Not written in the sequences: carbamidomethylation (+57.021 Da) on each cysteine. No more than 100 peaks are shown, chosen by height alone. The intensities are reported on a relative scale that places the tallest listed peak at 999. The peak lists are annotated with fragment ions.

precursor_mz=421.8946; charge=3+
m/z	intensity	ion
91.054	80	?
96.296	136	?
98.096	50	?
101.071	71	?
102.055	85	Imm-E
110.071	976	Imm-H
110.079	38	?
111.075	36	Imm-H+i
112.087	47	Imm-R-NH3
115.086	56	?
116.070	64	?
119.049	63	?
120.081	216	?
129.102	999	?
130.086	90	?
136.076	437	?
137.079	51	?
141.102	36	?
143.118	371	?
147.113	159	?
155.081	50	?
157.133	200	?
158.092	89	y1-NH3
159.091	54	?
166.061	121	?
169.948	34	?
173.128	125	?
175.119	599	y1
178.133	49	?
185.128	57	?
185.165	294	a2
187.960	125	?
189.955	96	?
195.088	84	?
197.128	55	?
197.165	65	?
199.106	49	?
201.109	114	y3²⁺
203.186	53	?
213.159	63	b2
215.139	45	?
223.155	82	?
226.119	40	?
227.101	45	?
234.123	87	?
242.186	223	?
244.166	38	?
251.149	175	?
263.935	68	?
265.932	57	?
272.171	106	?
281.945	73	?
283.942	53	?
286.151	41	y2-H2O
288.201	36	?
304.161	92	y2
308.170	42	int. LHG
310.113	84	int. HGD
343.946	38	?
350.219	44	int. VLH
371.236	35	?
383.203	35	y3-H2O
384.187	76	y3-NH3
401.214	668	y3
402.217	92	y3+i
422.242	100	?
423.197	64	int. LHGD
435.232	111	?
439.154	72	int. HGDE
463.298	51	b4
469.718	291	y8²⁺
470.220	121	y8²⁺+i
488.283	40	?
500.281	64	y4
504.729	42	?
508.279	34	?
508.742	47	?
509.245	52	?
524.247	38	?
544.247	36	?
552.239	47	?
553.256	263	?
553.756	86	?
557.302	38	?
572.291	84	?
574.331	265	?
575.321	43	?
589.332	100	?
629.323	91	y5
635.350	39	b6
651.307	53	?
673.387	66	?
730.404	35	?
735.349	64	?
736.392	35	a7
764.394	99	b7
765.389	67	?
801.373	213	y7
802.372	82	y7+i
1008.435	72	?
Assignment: LVLHGDEVPER
Match confidence: firm
Modifications: none
Chemical formula: C55H90N16O18
Error: +0.1 ppm
Share of listed intensity explained: 40%
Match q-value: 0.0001
Protein match: Glutathione S-transferase YfcF (yfcF, P77544)
Order not fixed by the main ion series: L1-V2, G5-D6

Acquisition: The sample was obtained from Escherichia coli. Peptides were produced with trypsin as the protease. Fragmentation: HCD; instrument: Q Exactive.